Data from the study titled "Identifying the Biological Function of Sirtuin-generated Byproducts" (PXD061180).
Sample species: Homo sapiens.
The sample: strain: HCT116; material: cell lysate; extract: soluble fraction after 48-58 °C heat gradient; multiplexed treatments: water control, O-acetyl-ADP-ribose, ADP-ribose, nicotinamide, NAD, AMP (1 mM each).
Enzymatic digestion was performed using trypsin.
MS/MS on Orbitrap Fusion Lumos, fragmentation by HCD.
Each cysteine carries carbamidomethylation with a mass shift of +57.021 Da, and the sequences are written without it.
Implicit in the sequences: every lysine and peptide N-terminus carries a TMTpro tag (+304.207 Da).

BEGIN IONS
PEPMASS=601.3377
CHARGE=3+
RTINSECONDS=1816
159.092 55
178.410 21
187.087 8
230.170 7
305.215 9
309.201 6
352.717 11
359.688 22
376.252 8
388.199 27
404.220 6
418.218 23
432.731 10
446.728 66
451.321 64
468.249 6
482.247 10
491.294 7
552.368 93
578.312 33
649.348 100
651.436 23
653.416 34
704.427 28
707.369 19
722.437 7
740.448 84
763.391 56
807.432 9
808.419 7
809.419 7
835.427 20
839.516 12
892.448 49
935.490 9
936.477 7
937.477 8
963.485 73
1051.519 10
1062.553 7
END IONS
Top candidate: ASDAWGAVSTTK, probability 99%
PTMs: only the fixed ones
Formula: C67[13C]14H130N16[15N]4O25
Explained intensity: 63%
Peak annotations: 159.092: Imm-W | 305.215: cleaved tag | 376.252: b1 | 451.321: y1 | 552.368: y2 | 578.312: b3 | 649.348: b4 | 653.416: y3 | 722.437: y4-H2O | 740.448: y4 | 807.432: a5 | 835.427: b5 | 839.516: y5 | 892.448: b6 | 935.490: a7 | 963.485: b7 | 1062.553: b8